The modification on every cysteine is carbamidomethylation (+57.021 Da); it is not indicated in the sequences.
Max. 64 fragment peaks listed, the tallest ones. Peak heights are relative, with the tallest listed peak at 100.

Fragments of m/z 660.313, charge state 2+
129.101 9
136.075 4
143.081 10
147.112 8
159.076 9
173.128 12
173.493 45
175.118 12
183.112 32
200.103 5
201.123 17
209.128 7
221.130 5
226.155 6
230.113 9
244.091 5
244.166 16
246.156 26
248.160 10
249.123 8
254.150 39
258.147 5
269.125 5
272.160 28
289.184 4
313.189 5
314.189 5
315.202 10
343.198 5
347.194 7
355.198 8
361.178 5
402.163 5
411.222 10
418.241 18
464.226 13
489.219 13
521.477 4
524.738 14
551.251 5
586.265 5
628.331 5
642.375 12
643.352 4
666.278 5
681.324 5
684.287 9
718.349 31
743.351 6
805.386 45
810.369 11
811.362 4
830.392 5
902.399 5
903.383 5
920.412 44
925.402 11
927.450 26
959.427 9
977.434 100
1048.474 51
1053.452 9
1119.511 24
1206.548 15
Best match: ISAAGN(+0.98)SGNESGVR
Reliability: very strong, 99%
Molecular formula: C51H86N18O23
Monoisotopic mass: 1318.6113 Da
Backbone bonds with an ion: 9 of 13
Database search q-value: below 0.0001
From protein: Interferon-induced helicase C domain-containing protein 1 (Ifih1, Q8R5F7)
Neutral mass: 1318.611 Da
Ion assignments: int AA (143.081), int SA (159.076), a2 (173.128), y1 (175.118), b2-18 (183.112), int AAG (200.103), b2 (201.123), int SAA (230.113), int NE (244.091), a3 (244.166), b3-18 (254.150), b3 (272.160), a4 (315.202), b4 (343.198), y4 (418.241), y10^2+ (489.219), y11^2+ (524.738), y12-18^2+ (551.251), y7 (718.349), y8 (805.386), b10 (902.399), y9-17 (903.383), y9 (920.412), y10-18 (959.427), y10 (977.434), y11 (1048.474), y12 (1119.511), y13 (1206.548)

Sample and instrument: Derived from Mus musculus. Protein digestion was performed with trypsin. MS instrument: Orbitrap Fusion Lumos | fragmentation: HCD.